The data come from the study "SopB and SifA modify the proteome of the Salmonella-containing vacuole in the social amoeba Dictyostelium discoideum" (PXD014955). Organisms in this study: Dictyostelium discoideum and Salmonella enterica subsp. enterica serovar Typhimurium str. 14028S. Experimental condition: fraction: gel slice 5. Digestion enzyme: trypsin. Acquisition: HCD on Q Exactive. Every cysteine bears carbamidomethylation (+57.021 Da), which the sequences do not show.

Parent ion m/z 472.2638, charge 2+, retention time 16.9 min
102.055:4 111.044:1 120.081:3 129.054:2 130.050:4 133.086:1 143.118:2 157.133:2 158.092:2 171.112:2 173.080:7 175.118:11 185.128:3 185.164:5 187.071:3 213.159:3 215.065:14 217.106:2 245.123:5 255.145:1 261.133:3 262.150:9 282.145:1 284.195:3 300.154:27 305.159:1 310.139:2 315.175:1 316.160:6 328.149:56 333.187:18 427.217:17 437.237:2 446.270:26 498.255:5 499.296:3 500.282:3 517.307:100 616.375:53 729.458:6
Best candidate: [Formyl]-GELVALASR (very likely)
Bond coverage: 7 of 8 | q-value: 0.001 | Protein match: Inosine-5'-monophosphate dehydrogenase (impdh, Q54QQ0) | Protein positions: 218-226 | Species: Dictyostelium discoideum | Observed mass: 942.513 Da
Annotated peaks:
102.055 4 immonium E
111.044 1 ?
120.081 3 ?
129.054 2 ?
130.050 4 ?
133.086 1 ?
143.118 2 int(VA-28)
157.133 2 int(AL-28)
158.092 2 y1-17
171.112 2 int(VA)
173.080 7 ?
175.118 11 y1
185.128 3 int(AL)
185.164 5 int(LV-28)
187.071 3 a2
213.159 3 int(LV)
215.065 14 b2
217.106 2 ?
245.123 5 y2-17
255.145 1 ?
261.133 3 ?
262.150 9 y2
282.145 1 ?
284.195 3 int(LVA)
300.154 27 a3
305.159 1 ?
310.139 2 b3-18
315.175 1 y3-18
316.160 6 y3-17
328.149 56 b3
333.187 18 y3
427.217 17 b4
437.237 2 ?
446.270 26 y4
498.255 5 b5
499.296 3 y5-18
500.282 3 y5-17
517.307 100 y5
616.375 53 y6
729.458 6 y7